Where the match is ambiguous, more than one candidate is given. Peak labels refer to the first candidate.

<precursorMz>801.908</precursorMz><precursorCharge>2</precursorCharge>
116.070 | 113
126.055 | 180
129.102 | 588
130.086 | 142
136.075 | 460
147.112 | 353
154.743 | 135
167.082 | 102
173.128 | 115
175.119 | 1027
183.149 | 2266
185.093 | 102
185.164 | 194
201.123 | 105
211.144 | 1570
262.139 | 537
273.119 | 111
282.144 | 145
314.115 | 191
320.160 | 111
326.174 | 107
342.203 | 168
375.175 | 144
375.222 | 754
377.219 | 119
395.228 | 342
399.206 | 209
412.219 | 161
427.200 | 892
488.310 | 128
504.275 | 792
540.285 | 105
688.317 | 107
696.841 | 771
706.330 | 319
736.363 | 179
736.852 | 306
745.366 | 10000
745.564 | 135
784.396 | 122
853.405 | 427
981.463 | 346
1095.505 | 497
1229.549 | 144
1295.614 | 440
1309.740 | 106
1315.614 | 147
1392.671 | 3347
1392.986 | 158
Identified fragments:
y1 175.119
y4 504.275
y6 706.330
y7 853.405
y7^2+ 427.200
y8 981.463
y9 1095.505
y11 1295.614
y12 1392.671
y12^2+ 696.841
y13^2+ 745.366
b2 211.144
b4 395.228
y2-NH3 273.119
y6-H2O 688.317
y13-H2O^2+ 736.363
y13-NH3^2+ 736.852
b4-H2O 377.219
a2 183.149
int PS-H2O 167.082
int SI-CO 173.128
int PS 185.093
int SI 201.123
int PPS 282.144
int PSIN 412.219
Top candidate: IPPSINQFSDTLDR (confidence 99%)
Bond coverage: 10 of 13
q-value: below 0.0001
Protein match: 60S ribosomal protein L7a (TRIADDRAFT_37190, B3RP05)
Residues: 75-88
Measured neutral mass: 1601.801 Da

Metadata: The sample material stems from Trichoplax sp. H2. Recorded for this sample: material: whole animals. Cleavage enzyme: trypsin. Data were collected with HCD fragmentation on Q Exactive.